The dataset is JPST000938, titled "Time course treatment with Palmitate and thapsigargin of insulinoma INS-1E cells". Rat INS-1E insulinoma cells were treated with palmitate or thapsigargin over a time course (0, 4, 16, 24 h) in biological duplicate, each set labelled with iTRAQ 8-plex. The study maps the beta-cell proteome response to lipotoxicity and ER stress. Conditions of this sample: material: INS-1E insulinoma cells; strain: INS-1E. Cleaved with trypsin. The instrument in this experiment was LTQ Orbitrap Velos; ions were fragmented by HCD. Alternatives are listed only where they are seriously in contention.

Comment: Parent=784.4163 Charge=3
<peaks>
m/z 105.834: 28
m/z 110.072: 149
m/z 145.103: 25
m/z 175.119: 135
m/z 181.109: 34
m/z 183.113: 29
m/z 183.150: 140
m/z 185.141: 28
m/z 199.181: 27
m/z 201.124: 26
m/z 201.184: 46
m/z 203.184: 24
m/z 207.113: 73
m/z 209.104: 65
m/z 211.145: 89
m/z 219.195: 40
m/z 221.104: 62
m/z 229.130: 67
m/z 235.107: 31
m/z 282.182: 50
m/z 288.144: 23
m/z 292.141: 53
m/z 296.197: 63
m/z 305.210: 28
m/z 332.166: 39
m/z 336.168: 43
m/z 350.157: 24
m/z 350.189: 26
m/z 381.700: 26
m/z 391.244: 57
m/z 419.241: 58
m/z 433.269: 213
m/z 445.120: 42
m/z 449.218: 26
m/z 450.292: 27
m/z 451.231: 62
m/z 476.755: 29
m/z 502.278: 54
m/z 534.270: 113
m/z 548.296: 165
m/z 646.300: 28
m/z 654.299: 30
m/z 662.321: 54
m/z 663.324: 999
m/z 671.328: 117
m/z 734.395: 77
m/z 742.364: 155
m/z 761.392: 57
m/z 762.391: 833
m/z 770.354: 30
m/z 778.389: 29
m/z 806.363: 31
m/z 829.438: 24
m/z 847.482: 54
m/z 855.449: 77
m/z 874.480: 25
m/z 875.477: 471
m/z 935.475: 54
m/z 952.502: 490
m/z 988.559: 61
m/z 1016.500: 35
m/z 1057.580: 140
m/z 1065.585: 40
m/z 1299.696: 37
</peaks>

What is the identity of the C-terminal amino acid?
Residue: arginine (R).

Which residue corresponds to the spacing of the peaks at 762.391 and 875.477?
Subtraction gives 113.086, which matches the residue mass of leucine or isoleucine (L/I) (113.084).

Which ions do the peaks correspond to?
110.072: imm(H) | 175.119: y1 | 181.109: internal AH-CO | 183.113: internal IS-H2O | 183.150: internal LP-CO | 201.124: internal IS | 207.113: internal SF-CO | 209.104: internal AH | 211.145: internal LP | 235.107: internal SF | 282.182: internal PLA | 305.210: whole tag | 419.241: internal PLAH | 433.269: b1 | 451.231: y3 | 534.270: y4-CH4SO | 548.296: b2 | 646.300: b3-NH3 | 663.324: b3 | 671.328: y5-CH4SO | 734.395: a4 | 742.364: y6-CH4SO | 762.391: b4 | 806.363: y6 | 847.482: a5 | 855.449: y7-CH4SO | 875.477: b5 | 952.502: y8-CH4SO | 988.559: b6 | 1016.500: y8 | 1057.580: b7-H2O | 1065.585: y9-CH4SO | 1299.696: y11-CH4SO

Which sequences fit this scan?
(itraq8)-QDDVLISFLPLAHM(ox)FER - almost certain

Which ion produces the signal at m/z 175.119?
m/z 175.119: y1, the last residue (R), charge 1+.

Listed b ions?
b1, b2, b3, b4, b5 and b6.